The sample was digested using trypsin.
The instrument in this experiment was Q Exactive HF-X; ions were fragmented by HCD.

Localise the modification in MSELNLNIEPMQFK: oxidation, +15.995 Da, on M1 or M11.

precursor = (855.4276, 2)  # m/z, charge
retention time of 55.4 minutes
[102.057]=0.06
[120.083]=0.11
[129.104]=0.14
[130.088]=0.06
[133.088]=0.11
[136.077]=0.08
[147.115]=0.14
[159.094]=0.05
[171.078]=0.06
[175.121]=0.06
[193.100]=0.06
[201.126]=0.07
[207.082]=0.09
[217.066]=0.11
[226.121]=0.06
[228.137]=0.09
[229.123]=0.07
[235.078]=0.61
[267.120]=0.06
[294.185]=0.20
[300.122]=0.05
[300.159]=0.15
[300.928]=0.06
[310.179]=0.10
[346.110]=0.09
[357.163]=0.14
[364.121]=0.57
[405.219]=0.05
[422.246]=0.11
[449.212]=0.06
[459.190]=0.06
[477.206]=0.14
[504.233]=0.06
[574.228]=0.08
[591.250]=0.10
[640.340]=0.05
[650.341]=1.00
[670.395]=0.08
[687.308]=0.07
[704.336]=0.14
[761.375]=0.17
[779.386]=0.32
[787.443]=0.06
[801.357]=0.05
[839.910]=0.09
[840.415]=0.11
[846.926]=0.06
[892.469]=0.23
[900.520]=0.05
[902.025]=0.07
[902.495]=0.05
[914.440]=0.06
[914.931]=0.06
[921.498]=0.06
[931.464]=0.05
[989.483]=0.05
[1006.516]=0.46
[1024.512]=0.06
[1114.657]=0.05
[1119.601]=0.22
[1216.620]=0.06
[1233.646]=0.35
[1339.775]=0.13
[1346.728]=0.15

The modification must be on M1, not on M11, to fit b2 at 235.078, b3 at 364.121 and y5 at 650.341. The modification is located at M1, i.e. M(+15.99)SELNLNIEPMQFK.

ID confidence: confident
Fragment ions:
mz,ion
147.115,y1
294.185,y2
422.246,y3
650.341,y5
779.386,y6
892.469,y7
1006.516,y8
1119.601,y9
1233.646,y10
1346.728,y11
235.078,b2
364.121,b3
477.206,b4
591.250,b5
704.336,b6
931.464,b8
129.104,y1-H2O
130.088,y1-NH3
405.219,y3-NH3
761.375,y6-H2O
989.483,y8-NH3
1216.620,y10-NH3
171.078,b2-CH4SO
217.066,b2-H2O
300.122,b3-CH4SO
346.110,b3-H2O
574.228,b5-NH3
640.340,b6-CH4SO
687.308,b6-NH3
801.357,b7-NH3
914.440,b8-NH3
207.082,a2
449.212,a4
228.137,int LN
357.163,int PMQ
504.233,int PMQF
102.057,imm E
120.083,imm F